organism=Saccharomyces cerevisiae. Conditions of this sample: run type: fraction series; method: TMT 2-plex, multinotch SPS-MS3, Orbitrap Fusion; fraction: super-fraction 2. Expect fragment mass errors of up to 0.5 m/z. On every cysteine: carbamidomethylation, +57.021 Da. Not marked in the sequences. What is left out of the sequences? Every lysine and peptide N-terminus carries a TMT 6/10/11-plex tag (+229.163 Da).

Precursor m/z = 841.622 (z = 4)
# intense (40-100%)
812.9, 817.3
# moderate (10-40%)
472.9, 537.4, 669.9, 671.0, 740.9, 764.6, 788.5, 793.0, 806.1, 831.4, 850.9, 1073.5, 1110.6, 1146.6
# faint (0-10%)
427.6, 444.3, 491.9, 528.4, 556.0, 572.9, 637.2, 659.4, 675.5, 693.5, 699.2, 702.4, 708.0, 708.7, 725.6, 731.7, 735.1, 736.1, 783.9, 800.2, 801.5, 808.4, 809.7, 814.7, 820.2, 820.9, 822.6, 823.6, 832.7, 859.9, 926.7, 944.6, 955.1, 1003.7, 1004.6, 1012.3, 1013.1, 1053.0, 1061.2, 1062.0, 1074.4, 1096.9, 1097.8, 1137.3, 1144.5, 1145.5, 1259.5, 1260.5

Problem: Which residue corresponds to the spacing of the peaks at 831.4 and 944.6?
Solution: Subtraction gives 113.2, which matches the residue mass of leucine or isoleucine (L/I) (113.1).

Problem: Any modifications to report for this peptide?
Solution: Yes, the peptide bears phosphorylation on S12 and phosphorylation on S13.

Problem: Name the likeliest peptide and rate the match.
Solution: ITSQGDLEADGS[+79.9663]S[+79.9663]DEETEQEPHSKR (fairly high); ITSQGDLEADGSS[+79.9663]DEET[+79.9663]EQEPHSKR (very low)
Positional isomers that this scan does not fully resolve.

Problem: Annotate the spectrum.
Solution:
- y(11)^2+, 800.2
- y(15)^2+, 1053.0
- y(16)^3+, 740.9
- y(17)^3+, 764.6
- b(2), 444.3
- b(4), 659.4
- b(6), 831.4
- b(7), 944.6
- b(7)^2+, 472.9
- b(8), 1073.5
- b(8)^2+, 537.4
- b(9), 1144.5
- b(9)^2+, 572.9
- b(10), 1259.5
- b(16)^2+, 1012.3
- b(12)-H3PO4^2+, 693.5
- y(7) or y(16)^2+, 1110.6
- parent-H3PO4^4+, 817.3
- b(8) iso1, 1074.4
- b(9) iso1, 1145.5
- b(10) iso1, 1260.5

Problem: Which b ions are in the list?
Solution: b2, b4, b6, b7, b8, b9, b10 and b16.

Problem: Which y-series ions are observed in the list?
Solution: y11, y15, y16 and y17.